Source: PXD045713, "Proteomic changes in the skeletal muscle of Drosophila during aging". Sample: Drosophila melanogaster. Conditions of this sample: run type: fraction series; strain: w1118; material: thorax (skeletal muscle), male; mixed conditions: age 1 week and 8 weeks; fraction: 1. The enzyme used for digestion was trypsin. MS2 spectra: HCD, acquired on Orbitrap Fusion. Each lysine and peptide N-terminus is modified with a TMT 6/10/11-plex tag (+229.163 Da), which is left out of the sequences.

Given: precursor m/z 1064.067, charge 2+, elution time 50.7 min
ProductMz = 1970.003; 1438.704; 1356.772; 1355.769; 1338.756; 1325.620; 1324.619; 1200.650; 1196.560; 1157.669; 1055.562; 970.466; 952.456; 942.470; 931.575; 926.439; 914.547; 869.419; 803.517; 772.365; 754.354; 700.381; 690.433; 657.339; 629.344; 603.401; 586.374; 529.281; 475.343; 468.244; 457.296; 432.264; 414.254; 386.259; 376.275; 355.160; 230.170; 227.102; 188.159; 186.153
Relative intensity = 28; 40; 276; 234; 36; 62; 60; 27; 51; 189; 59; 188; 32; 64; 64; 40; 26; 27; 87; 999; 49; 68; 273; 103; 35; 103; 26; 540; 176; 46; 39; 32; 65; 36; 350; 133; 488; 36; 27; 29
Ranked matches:
1. PSDQDPTPEQISQVK | 99%
Bonds covered: 12 of 14
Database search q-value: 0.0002
Neutral mass: 2126.119 Da
Residues the ladder does not order: P1-S2, P8-E9
Peak assignments:
772.365: b5
529.281: b3
230.170: cleaved tag
376.275: y1
1356.772: y10 M+1
690.433: y4
1355.769: y10
1157.669: y8
970.466: b7
475.343: y2
355.160: internal PEQ
603.401: y3
657.339: b4
803.517: y5
414.254: b2
931.575: y6
942.470: a7
1325.620: b10 M+1
1324.619: b10
1055.562: prec-NH3^2+
1196.560: b9
754.354: b5-H2O
468.244: internal PEQI
386.259: a2
227.102: internal PE
629.344: a4
952.456: b7-H2O
869.419: b6
586.374: y3-NH3
914.547: y6-NH3